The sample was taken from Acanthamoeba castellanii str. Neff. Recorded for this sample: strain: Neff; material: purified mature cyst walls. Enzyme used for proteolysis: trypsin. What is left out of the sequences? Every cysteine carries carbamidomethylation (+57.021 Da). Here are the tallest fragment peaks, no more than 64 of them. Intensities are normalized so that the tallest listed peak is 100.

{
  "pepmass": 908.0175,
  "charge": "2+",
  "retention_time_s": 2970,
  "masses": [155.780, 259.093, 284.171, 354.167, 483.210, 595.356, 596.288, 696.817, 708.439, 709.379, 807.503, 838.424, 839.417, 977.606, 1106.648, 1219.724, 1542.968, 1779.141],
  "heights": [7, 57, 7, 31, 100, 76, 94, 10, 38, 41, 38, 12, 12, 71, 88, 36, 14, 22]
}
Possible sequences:
1. [Gln->pyro-Glu]-QIEELIEAVVLPITHK, near certain, 99%
Precursor mass error: +0.8 ppm; Share of listed intensity explained: 91%; Bonds covered: 9 of 15; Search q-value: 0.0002; Taxon: Acanthamoeba castellanii; Measured neutral mass: 1814.020 Da; Order not shown by the fragments: Q1-E3, A8-V9, P12-T14, H15-K16
Ions assigned:
259.09,int. EE
284.17,y2
354.17,b3
483.21,b4
595.36,y5
596.29,b5
708.44,y6
709.38,b6
807.50,y7
838.42,b7
977.61,y9
1106.65,y10
1219.72,y11